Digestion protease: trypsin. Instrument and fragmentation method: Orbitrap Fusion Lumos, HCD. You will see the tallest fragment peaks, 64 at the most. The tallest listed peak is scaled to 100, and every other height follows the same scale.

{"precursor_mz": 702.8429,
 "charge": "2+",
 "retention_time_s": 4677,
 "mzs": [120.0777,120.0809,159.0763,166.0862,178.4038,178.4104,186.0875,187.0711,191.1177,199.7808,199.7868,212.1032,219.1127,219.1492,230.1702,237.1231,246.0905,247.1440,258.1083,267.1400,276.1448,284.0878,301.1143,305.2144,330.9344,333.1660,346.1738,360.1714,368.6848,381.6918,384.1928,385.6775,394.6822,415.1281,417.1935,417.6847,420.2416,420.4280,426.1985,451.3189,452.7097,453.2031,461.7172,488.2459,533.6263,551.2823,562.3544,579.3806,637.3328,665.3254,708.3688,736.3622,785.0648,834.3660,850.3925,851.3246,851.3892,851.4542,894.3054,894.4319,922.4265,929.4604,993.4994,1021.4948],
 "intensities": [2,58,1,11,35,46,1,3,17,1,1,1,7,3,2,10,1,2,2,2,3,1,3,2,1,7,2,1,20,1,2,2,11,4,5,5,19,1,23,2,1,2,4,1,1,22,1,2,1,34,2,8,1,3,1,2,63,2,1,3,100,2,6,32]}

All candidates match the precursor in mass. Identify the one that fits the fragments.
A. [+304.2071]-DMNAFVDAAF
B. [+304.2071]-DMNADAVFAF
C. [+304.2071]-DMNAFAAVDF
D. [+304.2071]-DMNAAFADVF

[+304.2071]-DMNADAVFAF, choice B.

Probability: 0.99
Labelled peaks:
922.4265 b6
851.3892 b5
120.0809 imm(F)
665.3254 b3
1021.4948 b7
551.2823 b2
420.2416 b1
166.0862 y1
237.1231 y2
736.3622 b4
219.1127 y2-H2O
993.4994 a7
219.1492 VF-CO internal
894.4319 a6
187.0711 AD internal
301.1143 NAD internal
834.3660 b5-NH3
258.1083 ADA internal
305.2144 whole tag
247.1440 VF internal
384.1928 y3
708.3688 a4
246.0905 MN internal
159.0763 AD-CO internal
637.3328 a3
186.0875 NA internal